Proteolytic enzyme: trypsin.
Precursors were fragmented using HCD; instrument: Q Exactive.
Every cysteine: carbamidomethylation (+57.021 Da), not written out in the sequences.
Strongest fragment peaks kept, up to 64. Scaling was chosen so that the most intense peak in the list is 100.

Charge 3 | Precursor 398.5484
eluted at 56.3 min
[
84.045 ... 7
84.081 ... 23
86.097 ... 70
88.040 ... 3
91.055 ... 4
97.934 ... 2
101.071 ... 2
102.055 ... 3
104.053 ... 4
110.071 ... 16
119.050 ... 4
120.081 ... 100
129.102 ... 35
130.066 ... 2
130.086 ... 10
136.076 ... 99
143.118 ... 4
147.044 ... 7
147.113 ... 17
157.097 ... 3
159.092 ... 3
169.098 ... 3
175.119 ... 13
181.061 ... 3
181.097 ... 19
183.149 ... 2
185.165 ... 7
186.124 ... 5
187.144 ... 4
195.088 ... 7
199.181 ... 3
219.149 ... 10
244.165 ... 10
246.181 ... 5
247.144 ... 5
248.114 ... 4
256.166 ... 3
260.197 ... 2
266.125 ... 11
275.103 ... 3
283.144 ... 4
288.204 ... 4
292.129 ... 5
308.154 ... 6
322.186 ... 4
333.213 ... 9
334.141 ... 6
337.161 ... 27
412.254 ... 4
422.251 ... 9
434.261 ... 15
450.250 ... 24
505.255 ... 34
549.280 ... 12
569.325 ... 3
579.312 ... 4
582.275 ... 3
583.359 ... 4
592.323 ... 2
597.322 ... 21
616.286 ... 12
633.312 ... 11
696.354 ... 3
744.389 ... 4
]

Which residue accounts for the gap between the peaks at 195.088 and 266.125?
The distance between the peaks is 71.037, which fits the residue mass of alanine (A), 71.037.

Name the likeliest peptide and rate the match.
HGAALFYTSVK - 99%

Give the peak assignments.
K-NH3 immonium: 84.081
L/I immonium: 86.097
H immonium: 110.071
F immonium: 120.081
y1-H2O+: 129.102
y1-NH3+: 130.086
Y immonium: 136.076
y1+: 147.113
b2+: 195.088
y2+: 246.181
b3-H2O+: 248.114
int AAL: 256.166
b3+: 266.125
y3+: 333.213
b4+: 337.161
a5+: 422.251
y4+: 434.261
b5+: 450.250
p++: 597.322
y6+: 744.389

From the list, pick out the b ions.
b2, b3, b4 and b5.